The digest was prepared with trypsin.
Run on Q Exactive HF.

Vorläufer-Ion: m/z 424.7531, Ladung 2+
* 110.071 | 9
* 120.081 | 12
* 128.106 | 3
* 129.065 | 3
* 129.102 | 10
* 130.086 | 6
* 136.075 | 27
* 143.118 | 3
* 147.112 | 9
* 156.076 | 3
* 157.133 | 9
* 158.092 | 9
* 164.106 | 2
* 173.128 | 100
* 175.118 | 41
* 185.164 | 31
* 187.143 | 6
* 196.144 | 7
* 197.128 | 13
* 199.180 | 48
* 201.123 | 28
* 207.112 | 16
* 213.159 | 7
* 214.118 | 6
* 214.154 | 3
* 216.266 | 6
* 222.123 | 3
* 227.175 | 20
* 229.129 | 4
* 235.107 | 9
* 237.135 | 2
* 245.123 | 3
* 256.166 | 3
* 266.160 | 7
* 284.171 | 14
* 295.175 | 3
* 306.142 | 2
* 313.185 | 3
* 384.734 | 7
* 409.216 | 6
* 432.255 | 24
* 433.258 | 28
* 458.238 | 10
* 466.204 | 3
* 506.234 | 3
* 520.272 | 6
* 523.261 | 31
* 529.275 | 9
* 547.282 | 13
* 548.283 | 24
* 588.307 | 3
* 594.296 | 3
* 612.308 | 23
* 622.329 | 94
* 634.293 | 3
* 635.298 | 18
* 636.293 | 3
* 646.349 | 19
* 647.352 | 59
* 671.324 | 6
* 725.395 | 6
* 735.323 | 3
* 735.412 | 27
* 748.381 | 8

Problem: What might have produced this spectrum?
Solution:
- ILVNYAR (0.99)

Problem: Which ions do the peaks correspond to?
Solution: 136.075: imm(Y), 158.092: y1-NH3+, 175.118: y1+, 199.180: a2+, 227.175: b2+, 229.129: y2-NH3+, 409.216: y3+, 506.234: y4-NH3+, 523.261: y4+, 622.329: y5+, 735.412: y6+

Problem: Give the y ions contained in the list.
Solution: y1, y3, y4, y5 and y6.

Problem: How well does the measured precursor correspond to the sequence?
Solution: Using the theoretical m/z of 424.7531, one obtains an error of +0.1 ppm.